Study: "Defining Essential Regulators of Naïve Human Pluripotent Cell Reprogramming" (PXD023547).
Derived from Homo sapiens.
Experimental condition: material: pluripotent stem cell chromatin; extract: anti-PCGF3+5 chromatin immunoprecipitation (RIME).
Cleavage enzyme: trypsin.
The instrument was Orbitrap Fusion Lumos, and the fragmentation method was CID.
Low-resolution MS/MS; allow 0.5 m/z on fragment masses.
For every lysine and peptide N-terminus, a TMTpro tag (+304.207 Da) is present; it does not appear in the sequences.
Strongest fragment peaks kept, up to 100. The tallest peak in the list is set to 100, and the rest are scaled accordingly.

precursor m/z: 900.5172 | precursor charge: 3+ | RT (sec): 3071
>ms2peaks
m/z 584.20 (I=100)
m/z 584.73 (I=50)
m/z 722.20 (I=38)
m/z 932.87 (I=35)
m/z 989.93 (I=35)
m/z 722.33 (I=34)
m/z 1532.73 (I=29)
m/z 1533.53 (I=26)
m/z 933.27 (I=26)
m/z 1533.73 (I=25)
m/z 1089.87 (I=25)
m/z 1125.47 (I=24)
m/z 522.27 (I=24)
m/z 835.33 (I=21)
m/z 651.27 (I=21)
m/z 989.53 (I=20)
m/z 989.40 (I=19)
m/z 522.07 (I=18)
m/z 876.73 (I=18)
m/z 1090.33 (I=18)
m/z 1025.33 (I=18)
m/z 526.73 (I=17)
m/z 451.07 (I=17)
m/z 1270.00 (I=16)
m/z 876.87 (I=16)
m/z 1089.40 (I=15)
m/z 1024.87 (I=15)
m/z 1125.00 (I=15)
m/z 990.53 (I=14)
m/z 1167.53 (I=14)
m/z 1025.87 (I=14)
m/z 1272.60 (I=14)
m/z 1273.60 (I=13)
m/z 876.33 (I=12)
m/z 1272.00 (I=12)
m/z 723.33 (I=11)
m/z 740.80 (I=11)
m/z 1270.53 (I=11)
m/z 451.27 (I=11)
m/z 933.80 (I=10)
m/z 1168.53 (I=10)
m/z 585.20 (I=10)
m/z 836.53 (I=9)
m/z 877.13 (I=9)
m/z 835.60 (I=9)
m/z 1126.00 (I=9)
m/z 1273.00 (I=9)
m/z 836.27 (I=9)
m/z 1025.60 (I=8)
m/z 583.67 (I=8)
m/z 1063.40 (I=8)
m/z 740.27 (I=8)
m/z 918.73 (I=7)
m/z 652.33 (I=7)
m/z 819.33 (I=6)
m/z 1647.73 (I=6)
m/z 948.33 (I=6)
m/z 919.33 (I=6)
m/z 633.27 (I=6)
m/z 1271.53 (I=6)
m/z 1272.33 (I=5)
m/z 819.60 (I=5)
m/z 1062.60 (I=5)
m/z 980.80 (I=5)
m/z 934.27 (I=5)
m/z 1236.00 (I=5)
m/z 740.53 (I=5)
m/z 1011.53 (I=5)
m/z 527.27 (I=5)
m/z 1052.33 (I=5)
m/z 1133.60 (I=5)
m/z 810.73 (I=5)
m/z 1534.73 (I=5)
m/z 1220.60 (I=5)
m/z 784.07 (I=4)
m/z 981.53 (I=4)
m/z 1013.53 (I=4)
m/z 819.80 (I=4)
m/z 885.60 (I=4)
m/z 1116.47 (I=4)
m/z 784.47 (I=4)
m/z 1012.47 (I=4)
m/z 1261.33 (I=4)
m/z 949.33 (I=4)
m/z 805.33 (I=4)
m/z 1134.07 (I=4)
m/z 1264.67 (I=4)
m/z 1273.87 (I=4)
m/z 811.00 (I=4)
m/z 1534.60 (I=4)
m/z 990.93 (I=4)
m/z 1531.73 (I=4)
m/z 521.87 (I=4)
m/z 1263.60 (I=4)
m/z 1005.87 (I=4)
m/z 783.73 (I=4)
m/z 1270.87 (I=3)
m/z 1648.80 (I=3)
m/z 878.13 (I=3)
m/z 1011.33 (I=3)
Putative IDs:
  SLKDDPSQSANLLAEAK (99%)
Mods: only the fixed ones
Monoisotopic mass: 2698.5323 Da
Intensity explained: 39%
From protein: Immunoglobulin G-binding protein A (spa, P38507)
Termini: one end was not made by the enzyme
Residues the ladder does not order: S1-D4, S7-Q8
Ion assignments: 451.07 is y1+ | 522.27 is y2+ | 526.73 is b4++ | 584.20 is b5++ | 651.27 is y3+ | 652.33 is y3+ iso1 | 722.20 is y4+ | 740.80 is b8++ | 783.73 is b9++ | 819.33 is b10++ | 835.33 is y5+ | 876.73 is b11++ | 932.87 is b12++ | 989.93 is b13++ | 1025.33 is b14++ | 1062.60 is y7+ | 1125.47 is b16++ | 1133.60 is y8+ | 1167.53 is b5+ | 1168.53 is b5+ iso1 | 1220.60 is y9+ | 1264.67 is b6+ | 1532.73 is y12+ | 1647.73 is y13+ | 1648.80 is y13+ iso1